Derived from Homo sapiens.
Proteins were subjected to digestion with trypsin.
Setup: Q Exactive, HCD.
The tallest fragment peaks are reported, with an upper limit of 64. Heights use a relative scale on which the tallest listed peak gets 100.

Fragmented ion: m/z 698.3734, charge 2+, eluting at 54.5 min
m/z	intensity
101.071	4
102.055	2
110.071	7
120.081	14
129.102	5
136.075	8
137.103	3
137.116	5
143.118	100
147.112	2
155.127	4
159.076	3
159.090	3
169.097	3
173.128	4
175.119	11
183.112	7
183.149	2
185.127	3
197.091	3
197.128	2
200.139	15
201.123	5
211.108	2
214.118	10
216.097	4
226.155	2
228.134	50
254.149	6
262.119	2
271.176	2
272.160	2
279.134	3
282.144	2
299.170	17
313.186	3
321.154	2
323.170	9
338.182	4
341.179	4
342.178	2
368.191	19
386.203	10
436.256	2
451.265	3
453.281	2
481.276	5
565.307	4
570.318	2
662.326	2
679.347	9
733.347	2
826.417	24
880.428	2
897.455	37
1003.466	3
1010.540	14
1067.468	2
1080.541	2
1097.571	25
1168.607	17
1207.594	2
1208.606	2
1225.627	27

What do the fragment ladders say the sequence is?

From precursor m/z 698.3734 and charge 2+, the neutral mass comes to 1394.732 Da.

y series from the C-terminal end, starting value H2O + H+ (19.018):
y1 175.119: +156.101 = R
y2 338.182: +163.063 = Y
y3 451.265: +113.083 = L/I
y4 565.307: +114.042 = N
y5 679.347: +114.040 = N
y6 826.417: +147.070 = F
y7 897.455: +71.038 = A
y8 1010.540: +113.085 = L/I
y9 1097.571: +87.031 = S
y10 1168.607: +71.036 = A
y11 1225.627: +57.020 = G
Whole peptide (MH+) minus the last y ion: 170.11 = L/I with the terminal +57.02

b ladder, read from the N-terminal end, beginning with a proton (1.007):
b2 228.134: +227.127 = possibly A + R, or L/I + N, or Q + V (order not shown)
b3 299.170: +71.036 = A
b4 386.203: +87.033 = S
b6 570.318: +184.115 = possibly A + L/I (order not shown)

Assigned peptide [+57.0215]-LGASLAFNNIYR, theoretical mass 1394.731 Da. Telling L from I takes more than these masses.

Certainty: 0.85
Assigned peaks: 175.119 (y1 +R), 338.182 (y2 +Y), 451.265 (y3 +I), 565.307 (y4 +N), 679.347 (y5 +N), 826.417 (y6 +F), 897.455 (y7 +A), 1010.540 (y8 +L), 1097.571 (y9 +S), 1168.607 (y10 +A), 1225.627 (y11 +G), 228.134 (b2 +[+57.0215]-LG), 299.170 (b3 +A), 386.203 (b4 +S), 570.318 (b6 +LA), 321.154 (y2-17), 662.326 (y5-17), 880.428 (y7-17), 1080.541 (y9-17), 1208.606 (y11-17), 368.191 (b4-18), 481.276 (b5-18), 143.118 (a1), 200.139 (a2), 271.176 (a3), 159.076 (internal AS), 173.128 (internal SL-28), 183.112 (internal SL-18), 185.127 (internal LA), 201.123 (internal SL), 216.097 (internal GAS), 254.149 (internal ASL-18), 262.119 (internal FN), 272.160 (internal ASL), 342.178 (internal NNI), 120.081 (Imm-F), 136.075 (Imm-Y)